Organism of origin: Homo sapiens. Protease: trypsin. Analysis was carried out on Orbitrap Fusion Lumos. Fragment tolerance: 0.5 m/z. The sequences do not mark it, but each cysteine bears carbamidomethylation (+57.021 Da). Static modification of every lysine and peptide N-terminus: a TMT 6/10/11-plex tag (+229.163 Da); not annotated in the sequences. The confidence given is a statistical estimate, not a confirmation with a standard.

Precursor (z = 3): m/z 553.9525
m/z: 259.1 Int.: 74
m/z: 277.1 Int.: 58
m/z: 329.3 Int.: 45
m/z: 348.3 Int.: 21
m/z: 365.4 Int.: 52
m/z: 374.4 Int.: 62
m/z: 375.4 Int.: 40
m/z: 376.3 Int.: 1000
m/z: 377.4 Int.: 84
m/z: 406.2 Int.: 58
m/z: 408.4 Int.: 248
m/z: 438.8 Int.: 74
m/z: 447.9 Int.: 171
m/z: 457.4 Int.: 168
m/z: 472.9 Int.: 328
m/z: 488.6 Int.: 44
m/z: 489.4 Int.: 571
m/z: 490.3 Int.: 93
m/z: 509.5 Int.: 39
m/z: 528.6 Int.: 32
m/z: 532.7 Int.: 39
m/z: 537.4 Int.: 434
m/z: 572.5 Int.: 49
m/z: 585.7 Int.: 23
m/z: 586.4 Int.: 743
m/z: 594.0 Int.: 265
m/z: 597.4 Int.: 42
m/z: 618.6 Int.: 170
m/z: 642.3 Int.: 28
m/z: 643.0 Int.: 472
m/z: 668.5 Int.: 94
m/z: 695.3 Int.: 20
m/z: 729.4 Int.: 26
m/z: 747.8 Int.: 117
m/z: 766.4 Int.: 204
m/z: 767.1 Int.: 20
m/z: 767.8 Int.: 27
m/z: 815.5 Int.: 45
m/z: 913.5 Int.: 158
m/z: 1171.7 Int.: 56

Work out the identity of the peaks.
y1 +K (376.3), y2 +L (489.4), y3 +E (618.6), y4 +E (747.8), y4++ (374.4), y5++ +M[Oxidation] (447.9), b4 (695.3), b5 +A (766.4), b6 +M[Oxidation] (913.5), b6++ (457.4), b8 +EE (1171.7), b8++ (586.4), b9++ +L (643.0), y4-H2O (729.4), y5-H2O++ (438.8), b4-H3PO4 (597.4), b5-H3PO4 (668.5), b6-H3PO4 (815.5), b6-H3PO4++ (408.4), b7-H3PO4++ (472.9), b8-H3PO4++ (537.4), b9-H3PO4++ (594.0), y1 13C (377.4), y2 13C (490.3)

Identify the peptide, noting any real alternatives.
1) QGS[Phospho]LAM[Oxidation]EELK, 99%

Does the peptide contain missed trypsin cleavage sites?
Missed sites: 0.